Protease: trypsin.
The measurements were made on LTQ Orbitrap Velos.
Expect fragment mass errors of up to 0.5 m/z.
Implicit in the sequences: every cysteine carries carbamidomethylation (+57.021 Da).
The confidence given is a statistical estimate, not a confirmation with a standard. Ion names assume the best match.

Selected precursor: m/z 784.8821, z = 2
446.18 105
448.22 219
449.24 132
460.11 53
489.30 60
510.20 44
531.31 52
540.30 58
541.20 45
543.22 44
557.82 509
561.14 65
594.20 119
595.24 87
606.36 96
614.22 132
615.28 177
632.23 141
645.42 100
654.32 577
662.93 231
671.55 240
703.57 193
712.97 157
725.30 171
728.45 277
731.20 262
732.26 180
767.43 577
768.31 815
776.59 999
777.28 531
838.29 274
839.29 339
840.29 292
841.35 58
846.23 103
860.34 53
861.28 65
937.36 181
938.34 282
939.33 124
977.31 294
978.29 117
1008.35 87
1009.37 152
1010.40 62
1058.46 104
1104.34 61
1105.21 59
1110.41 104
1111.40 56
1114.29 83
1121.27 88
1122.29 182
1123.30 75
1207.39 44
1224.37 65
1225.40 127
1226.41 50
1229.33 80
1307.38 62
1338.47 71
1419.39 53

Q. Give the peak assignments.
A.
448.22	y4
595.24	y5
838.29	y7
937.36	y8
1008.35	y9
1224.37	y11
460.11	b4
561.14	b5
632.23	b6
731.20	b7
860.34	b8
1121.27	b10
1207.39	y11-NH3
543.22	b5-H2O
614.22	b6-H2O
1104.34	b10-NH3
776.59	precursor-NH3^2

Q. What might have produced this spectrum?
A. ACLDTAVENM[Oxidation]PSLK[Label:2H(4)]
Confidence: confident, 99%

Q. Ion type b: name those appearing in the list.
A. b4, b5, b6, b7, b8 and b10.